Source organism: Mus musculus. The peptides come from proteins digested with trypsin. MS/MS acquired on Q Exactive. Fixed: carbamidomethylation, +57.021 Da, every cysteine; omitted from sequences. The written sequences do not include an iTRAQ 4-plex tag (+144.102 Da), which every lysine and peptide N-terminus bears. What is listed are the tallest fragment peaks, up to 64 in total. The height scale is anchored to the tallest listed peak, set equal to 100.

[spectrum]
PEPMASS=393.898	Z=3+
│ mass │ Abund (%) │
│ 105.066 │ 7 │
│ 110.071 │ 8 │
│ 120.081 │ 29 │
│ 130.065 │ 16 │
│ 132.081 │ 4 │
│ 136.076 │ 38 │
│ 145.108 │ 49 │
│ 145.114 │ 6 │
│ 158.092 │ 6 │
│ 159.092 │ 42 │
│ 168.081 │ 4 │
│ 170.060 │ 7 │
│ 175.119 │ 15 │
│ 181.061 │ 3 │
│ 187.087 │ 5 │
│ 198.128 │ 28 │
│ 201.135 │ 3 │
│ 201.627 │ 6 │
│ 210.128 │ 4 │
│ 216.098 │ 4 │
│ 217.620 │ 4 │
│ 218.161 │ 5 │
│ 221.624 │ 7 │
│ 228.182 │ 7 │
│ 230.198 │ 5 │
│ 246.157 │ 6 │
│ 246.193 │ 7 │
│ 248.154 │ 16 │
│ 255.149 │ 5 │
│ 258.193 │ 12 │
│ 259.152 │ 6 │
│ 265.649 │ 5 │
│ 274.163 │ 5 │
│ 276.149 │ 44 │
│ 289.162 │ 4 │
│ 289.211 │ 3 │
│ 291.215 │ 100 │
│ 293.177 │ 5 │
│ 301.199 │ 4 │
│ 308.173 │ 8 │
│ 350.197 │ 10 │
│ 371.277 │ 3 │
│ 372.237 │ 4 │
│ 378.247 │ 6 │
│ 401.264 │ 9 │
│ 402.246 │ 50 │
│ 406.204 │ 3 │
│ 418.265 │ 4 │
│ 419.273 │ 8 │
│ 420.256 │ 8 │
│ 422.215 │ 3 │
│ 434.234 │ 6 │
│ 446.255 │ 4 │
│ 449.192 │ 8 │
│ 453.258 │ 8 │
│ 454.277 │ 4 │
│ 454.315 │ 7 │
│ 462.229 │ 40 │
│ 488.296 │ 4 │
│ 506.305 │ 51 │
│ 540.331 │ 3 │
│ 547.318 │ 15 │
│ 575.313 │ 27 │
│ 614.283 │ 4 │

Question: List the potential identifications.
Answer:
#1 MWLVSQK (prob. 0.98)

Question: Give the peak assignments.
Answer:
mz,ion
145.108,intact tag
159.092,Imm-W
201.627,y2-NH3++
216.098,int. SQ
248.154,a1+
276.149,b1+
291.215,y1+
401.264,y2-H2O+
402.246,y2-NH3+
419.273,y2+
434.234,a2+
462.229,b2+
488.296,y3-H2O+
506.305,y3+
547.318,a3+
575.313,b3+